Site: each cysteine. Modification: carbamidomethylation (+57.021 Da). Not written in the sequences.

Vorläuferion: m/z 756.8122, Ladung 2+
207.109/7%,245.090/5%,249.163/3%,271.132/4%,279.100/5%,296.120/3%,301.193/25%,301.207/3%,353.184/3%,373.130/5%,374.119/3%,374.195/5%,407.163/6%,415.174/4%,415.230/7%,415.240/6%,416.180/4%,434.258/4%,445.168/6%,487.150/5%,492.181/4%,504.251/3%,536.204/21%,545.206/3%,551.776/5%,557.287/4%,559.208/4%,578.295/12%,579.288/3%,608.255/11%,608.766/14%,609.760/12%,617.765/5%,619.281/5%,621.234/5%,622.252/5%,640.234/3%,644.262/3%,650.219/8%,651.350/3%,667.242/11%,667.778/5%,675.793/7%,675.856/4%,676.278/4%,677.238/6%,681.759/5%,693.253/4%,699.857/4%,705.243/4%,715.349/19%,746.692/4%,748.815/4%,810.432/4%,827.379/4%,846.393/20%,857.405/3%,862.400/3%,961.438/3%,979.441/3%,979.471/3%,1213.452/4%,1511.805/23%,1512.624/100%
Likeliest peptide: YDQEMMHYNPGK
Probability: 99%
Could also be: none in contention
Theoretical neutral mass: 1511.6173 Da | Precursor error: -4.9 ppm
Interpreted peaks: y4 = 415.230; y5 = 578.295; y6 = 715.349; y7 = 846.393; y10 2+ = 617.765; b2 = 279.100; b3 = 407.163; b4 = 536.204; b5 = 667.242; y10-H2O 2+ = 608.766; b5-NH3 = 650.219; precursor = 1512.624; internal HYN = 415.174

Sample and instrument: Recorded for this sample: extract: PBS wash with protease inhibitors. Digestion of the proteins employed trypsin. Instrument: timsTOF Pro.